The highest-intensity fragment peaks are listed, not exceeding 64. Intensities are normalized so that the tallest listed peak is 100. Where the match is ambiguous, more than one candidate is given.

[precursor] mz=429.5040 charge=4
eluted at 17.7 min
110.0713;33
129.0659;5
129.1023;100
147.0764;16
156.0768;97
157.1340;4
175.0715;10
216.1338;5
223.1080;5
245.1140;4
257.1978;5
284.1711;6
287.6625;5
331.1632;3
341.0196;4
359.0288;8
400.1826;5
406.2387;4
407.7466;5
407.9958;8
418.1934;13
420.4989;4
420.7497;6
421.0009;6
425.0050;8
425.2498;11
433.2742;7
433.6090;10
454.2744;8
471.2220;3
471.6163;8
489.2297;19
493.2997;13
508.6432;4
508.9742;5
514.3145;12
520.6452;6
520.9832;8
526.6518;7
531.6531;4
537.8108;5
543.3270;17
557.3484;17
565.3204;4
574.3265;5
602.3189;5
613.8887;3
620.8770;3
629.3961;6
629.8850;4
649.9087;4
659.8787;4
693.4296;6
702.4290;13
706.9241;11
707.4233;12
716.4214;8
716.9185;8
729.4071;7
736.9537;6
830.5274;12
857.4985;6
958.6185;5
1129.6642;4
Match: SSKDAIKKKFQGIKH (very high)
Monoisotopic mass: 1713.9890 Da
Mass error: -1.2 ppm
Bonds covered: 13 of 14
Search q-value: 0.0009
Taxon: Homo sapiens
Observed mass: 1713.987 Da
Marked peaks:
110.07 → imm H
147.08 → a2
156.08 → y1
175.07 → b2
216.13 → internal SK
257.20 → internal KK
284.17 → y2
331.16 → internal SKD
400.18 → b4-H2O
407.75 → y14^4+
408.00 → y14^4+ iso1
418.19 → b4
420.75 → b8-H2O^2+
425.01 → prec-H2O^4+
425.25 → prec-NH3^4+
433.27 → y11^3+
433.61 → y11^3+ iso1
454.27 → y4
471.22 → b5-H2O
471.62 → y12^3+
489.23 → b5
493.30 → y8^2+
514.31 → y13^3+
520.65 → b14^3+
520.98 → b14^3+ iso1
543.33 → y14^3+
557.35 → y9^2+
602.32 → b6
613.89 → y10^2+
659.88 → b12^2+
706.92 → y12^2+
707.42 → y12^2+ iso1
716.42 → b13^2+
716.92 → b13^2+ iso1
729.41 → y6
857.50 → y7

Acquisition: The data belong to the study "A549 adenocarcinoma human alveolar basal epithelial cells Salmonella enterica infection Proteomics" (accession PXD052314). Species listed for the study: Escherichia coli and Homo sapiens. Sample details: strain: A549; material: cells. The experiment did not involve protease digestion of the sample. The instrument was Orbitrap Exploris 480, and the fragmentation method was HCD.